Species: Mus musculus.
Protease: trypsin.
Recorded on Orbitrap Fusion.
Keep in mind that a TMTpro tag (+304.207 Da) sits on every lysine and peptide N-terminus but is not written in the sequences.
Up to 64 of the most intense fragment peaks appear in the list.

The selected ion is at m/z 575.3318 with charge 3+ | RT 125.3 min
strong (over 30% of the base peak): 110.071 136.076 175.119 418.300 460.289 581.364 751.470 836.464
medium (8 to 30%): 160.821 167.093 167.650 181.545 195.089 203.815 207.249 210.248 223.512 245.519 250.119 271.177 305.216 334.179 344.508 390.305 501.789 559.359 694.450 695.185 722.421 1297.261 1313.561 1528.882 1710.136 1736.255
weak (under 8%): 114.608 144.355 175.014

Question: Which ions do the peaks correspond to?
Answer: {"175.119": "y1", "460.289": "y4", "559.359": "y5", "722.421": "y6", "836.464": "y7", "418.300": "b1", "581.364": "b2", "694.450": "b3", "751.470": "b4", "501.789": "b6^2", "271.177": "y2-NH3", "390.305": "a1", "167.093": "internal GH-CO", "195.089": "internal GH", "334.179": "internal YLG", "110.071": "H immonium", "136.076": "Y immonium", "305.216": "intact tag"}

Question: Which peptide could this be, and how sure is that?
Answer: LYLGHNYVTAIR
Confidence in the match: confident
Other possibilities: none in contention

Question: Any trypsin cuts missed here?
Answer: There are none.

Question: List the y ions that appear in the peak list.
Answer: y1, y4, y5, y6 and y7.

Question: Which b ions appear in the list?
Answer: b1, b2, b3, b4 and b6.

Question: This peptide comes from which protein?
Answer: Serotransferrin (Tf, Q921I1), residues 332 to 343.